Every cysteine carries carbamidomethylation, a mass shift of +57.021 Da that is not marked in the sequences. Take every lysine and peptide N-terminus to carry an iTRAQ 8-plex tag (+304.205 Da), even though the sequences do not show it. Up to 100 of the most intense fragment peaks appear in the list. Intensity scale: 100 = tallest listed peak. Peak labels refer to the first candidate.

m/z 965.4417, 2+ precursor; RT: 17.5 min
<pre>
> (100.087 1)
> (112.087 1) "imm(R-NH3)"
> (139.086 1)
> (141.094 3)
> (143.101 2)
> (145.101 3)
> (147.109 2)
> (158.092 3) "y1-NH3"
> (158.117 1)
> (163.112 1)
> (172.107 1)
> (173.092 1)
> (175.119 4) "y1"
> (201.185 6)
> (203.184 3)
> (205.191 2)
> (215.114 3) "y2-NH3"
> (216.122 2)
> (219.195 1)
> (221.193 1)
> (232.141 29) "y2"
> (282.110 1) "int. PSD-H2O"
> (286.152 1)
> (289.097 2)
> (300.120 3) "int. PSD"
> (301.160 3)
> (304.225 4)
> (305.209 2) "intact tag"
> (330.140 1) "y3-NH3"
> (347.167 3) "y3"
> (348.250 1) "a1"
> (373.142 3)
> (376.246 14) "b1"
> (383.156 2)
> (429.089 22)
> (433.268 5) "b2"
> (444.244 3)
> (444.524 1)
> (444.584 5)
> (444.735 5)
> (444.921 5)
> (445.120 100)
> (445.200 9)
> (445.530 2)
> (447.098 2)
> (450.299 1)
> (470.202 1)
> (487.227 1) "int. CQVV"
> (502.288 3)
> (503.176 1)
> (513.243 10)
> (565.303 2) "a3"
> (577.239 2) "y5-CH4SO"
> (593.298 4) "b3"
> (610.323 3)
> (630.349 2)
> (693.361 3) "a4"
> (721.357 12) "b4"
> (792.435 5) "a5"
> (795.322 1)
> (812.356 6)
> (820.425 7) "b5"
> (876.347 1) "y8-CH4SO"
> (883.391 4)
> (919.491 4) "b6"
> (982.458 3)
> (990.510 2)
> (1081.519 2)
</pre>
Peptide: AGCQVVAPSDM[+15.9949]M[+15.9949]DGR (0.99)
Precursor error: -0.5 ppm
Share of listed intensity explained: 32%
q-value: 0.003
Protein match: Delta-aminolevulinic acid dehydratase (Alad, P06214)
Location: 160-174
Measured neutral mass: 1928.869 Da
Order not shown by the fragments: A7-M12

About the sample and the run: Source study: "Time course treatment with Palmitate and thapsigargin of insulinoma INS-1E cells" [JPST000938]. This sample is of Rattus rattus origin. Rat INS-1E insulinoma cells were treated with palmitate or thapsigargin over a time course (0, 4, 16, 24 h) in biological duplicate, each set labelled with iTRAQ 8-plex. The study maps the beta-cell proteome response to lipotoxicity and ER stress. Recorded for this sample: material: INS-1E insulinoma cells; strain: INS-1E. Digestion: trypsin. Instrument = LTQ Orbitrap Velos; fragmentation = HCD.